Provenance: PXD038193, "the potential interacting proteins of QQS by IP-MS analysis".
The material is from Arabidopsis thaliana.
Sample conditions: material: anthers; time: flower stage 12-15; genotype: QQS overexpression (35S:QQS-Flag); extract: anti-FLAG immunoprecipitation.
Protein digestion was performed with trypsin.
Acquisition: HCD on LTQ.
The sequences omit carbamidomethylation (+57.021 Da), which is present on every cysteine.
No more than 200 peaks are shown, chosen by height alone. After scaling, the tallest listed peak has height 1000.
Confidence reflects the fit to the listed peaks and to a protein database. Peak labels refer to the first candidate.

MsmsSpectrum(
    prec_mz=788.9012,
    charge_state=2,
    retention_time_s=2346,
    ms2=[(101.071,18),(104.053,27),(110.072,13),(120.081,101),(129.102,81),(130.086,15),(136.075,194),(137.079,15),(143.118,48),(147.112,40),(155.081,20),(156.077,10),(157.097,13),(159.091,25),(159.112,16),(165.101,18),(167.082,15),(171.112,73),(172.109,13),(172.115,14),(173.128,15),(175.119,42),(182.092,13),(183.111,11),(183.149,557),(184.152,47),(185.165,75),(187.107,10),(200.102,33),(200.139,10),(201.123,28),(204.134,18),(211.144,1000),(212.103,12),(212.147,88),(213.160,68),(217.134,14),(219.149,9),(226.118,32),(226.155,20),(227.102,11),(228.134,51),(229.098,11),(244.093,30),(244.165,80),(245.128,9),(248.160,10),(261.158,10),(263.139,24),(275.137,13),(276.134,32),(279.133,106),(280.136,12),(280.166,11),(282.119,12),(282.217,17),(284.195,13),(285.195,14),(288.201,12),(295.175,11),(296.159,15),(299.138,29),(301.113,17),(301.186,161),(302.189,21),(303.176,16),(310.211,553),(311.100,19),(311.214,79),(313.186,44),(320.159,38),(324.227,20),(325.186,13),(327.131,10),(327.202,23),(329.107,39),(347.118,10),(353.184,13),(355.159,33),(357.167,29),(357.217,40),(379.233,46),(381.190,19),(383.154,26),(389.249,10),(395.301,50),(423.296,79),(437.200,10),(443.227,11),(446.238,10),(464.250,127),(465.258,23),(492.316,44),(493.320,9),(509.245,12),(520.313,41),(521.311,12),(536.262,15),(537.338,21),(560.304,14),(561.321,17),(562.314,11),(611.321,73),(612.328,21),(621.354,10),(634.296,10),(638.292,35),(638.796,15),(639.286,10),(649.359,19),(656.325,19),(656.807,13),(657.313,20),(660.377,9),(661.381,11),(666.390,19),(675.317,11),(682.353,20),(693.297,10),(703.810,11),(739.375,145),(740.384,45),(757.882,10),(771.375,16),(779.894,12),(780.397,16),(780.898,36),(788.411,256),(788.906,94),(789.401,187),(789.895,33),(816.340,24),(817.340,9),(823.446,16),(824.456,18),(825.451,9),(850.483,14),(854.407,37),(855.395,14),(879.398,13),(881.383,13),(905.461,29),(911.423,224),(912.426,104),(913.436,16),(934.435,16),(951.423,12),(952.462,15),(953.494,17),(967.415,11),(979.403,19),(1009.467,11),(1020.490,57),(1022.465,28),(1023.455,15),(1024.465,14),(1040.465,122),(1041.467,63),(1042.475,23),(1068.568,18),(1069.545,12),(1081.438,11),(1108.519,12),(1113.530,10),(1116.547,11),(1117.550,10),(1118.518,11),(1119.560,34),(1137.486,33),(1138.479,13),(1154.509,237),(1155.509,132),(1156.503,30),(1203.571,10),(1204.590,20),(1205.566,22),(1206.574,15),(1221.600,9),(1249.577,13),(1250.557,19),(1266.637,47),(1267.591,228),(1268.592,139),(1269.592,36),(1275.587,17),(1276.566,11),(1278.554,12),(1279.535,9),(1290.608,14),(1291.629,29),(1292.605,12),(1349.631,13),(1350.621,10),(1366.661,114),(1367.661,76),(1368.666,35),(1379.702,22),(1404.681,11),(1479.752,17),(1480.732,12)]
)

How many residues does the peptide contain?
The peptide is 15 residues long.

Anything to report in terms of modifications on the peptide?
Nope.

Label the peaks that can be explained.
147.112	y1 +K
244.165	y2 +P
301.186	y3 +G
464.250	y4 +Y
611.321	y5 +F
682.353	y6 +A
739.375	y7 +G
854.407	y8 +D
911.423	y9 +G
1040.465	y10 +E
1154.509	y11 +N
1267.591	y12 +L
634.296	y12++
1366.661	y13 +V
1479.752	y14 +L
211.144	b2 +PL
310.211	b3 +V
423.296	b4 +L
537.338	b5 +N
129.102	y1-H2O
130.086	y1-NH3
226.155	y2-H2O
446.238	y4-H2O
1022.465	y10-H2O
1137.486	y11-NH3
1249.577	y12-H2O
1250.557	y12-NH3
1349.631	y13-NH3
675.317	y13-NH3++
520.313	b5-NH3
649.359	b6-NH3
183.149	a2
282.217	a3
395.301	a4
779.894	precursor-H2O++
788.906	precursor++
155.081	int GP
185.165	int LV-CO
200.139	int LN-CO
213.160	int LV
228.134	int LN
244.093	int NE
276.134	int GAF
301.113	int NEG
327.202	int VLN
120.081	immonium F
136.075	immonium Y
137.079	immonium Y 13C
184.152	a2 13C
212.147	b2 13C
302.189	y3 13C
311.214	b3 13C
521.311	b5-NH3 13C
612.328	y5 13C
740.384	y7 13C
780.397	precursor-H2O++ 13C
912.426	y9 13C
913.436	y9 13C2
1041.467	y10 13C
1042.475	y10 13C2
1155.509	y11 13C
1156.503	y11 13C2
1268.592	y12 13C
1269.592	y12 13C2
1367.661	y13 13C
1368.666	y13 13C2

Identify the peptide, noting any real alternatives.
PLVLNEGDGAFYGPK
Confidence in the match: confident

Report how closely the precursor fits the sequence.
We calculate m/z 788.9039, so the error is -3.5 ppm.